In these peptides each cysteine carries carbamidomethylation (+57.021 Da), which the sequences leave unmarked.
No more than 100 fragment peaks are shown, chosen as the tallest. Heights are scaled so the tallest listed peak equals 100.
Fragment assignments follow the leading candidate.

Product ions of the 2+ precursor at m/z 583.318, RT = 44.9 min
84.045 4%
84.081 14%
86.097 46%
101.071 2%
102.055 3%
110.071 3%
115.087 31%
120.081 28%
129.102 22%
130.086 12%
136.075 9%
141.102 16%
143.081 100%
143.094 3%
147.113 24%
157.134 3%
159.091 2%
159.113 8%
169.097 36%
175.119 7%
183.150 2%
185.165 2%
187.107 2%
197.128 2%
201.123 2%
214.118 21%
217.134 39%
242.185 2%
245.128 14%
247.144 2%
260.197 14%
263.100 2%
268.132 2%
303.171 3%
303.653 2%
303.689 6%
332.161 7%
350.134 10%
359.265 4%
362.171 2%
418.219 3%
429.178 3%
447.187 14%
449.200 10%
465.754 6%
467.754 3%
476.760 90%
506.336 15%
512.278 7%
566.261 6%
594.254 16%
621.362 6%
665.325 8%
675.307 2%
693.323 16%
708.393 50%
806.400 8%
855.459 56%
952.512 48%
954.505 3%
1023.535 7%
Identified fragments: 147.113 = y1, 260.197 = y2, 359.265 = y3, 506.336 = y4, 621.362 = y5, 708.393 = y6, 855.459 = y7, 952.512 = y8, 476.760 = y8²⁺, 512.278 = y9²⁺, 143.081 = b2, 214.118 = b3, 129.102 = y1-H2O, 130.086 = y1-NH3, 242.185 = y2-H2O, 467.754 = y8-H2O²⁺, 115.087 = a2, 141.102 = int AP-CO, 169.097 = int AP, 217.134 = int PF-CO, 245.128 = int PF, 247.144 = int FV, 263.100 = int DF, 332.161 = int PFS, 350.134 = int FSD, 362.171 = int DFV, 447.187 = int PFSD, 449.200 = int SDFV, 594.254 = int PFSDF, 693.323 = int PFSDFV, 84.081 = imm K-NH3, 86.097 = imm L/I, 120.081 = imm F
What it could be:
- AAAPFSDFVLK (confidence 99%)
Chemical formula: C56H84N12O15; Matched intensity: 87%; Bond coverage: 9 of 10; Neutral mass: 1164.621 Da; Order not shown by the fragments: none

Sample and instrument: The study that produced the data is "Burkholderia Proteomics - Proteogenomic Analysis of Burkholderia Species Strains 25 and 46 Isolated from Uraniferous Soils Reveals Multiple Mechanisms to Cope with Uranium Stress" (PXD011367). The biological material was derived from Burkholderia sp. H5.7(2011). Conditions of this sample: strain: SRS-46; genome: SAMN08567954; material: cells; treatment: uranyl nitrate; dose: 1000 µM uranium; time: 1 day; medium: 4 M medium with 0.04% yeast extract. Proteolysis was carried out with trypsin. Spectra were acquired on Q Exactive.